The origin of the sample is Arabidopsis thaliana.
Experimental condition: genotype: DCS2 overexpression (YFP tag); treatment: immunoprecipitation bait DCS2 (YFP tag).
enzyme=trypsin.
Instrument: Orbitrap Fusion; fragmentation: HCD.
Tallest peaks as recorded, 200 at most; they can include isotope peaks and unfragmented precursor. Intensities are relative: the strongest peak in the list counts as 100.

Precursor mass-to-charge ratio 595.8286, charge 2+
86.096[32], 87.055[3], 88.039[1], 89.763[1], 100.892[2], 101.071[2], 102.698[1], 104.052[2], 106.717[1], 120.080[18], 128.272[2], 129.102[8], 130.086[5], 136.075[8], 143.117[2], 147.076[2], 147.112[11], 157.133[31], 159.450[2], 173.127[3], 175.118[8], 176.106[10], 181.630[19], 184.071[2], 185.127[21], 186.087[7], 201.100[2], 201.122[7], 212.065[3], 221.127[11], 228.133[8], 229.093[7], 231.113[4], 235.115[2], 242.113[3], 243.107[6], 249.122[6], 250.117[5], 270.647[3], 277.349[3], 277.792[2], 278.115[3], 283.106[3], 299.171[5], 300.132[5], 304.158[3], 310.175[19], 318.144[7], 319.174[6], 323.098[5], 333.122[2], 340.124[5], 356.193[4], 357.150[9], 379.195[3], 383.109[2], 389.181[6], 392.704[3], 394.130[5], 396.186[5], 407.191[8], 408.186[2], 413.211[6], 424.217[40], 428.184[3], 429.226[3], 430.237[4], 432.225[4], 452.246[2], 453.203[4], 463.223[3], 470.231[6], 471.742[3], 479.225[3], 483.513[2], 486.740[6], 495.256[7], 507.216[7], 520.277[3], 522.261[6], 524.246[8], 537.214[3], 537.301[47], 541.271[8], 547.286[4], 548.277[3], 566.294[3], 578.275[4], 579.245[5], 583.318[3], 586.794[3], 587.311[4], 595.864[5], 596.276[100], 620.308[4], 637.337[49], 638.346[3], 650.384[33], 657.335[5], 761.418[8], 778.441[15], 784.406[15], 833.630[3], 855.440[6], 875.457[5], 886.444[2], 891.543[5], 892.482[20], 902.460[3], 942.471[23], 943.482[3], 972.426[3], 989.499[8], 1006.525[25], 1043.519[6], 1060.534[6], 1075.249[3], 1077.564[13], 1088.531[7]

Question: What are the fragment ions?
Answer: 86.096 (imm L/I); 87.055 (imm N); 101.071 (imm Q); 129.102 (y(1)-H2O); 130.086 (y(1)-NH3); 136.075 (imm Y); 147.112 (y(1)); 157.133 (a(2)); 185.127 (b(2)); 186.087 (int. AN); 228.133 (int. IN); 229.093 (int. NN); 243.107 (int. NQ); 299.171 (b(3)); 310.175 (y(2)); 356.193 (int. NQI); 357.150 (int. NNQ); 396.186 (b(4)-NH3); 407.191 (y(3)-NH3); 413.211 (b(4)); 424.217 (y(3)); 428.184 (int. ANNQ); 470.231 (int. NNQI); 495.256 (y(8)-NH3²⁺); 520.277 (y(4)-NH3); 524.246 (b(5)-NH3); 537.301 (y(4)); 541.271 (b(5)); 587.311 (prec-NH3²⁺); 650.384 (y(5)); 761.418 (y(6)-NH3); 778.441 (y(6)); 875.457 (y(7)-NH3); 892.482 (y(7)); 989.499 (y(8)-NH3); 1006.525 (y(8)); 1060.534 (y(9)-NH3); 1077.564 (y(9))

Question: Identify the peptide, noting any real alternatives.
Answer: {"LANNQIINYK": 0.99}

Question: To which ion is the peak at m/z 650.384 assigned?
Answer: The peak at m/z 650.384 is y(5): the last 5 residues (IINYK), charge 1+.

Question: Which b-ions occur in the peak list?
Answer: b2, b3, b4 and b5.

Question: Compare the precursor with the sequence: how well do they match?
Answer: The m/z calculates to 595.8300, so the error is -2.4 ppm.

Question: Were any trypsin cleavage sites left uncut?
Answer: No.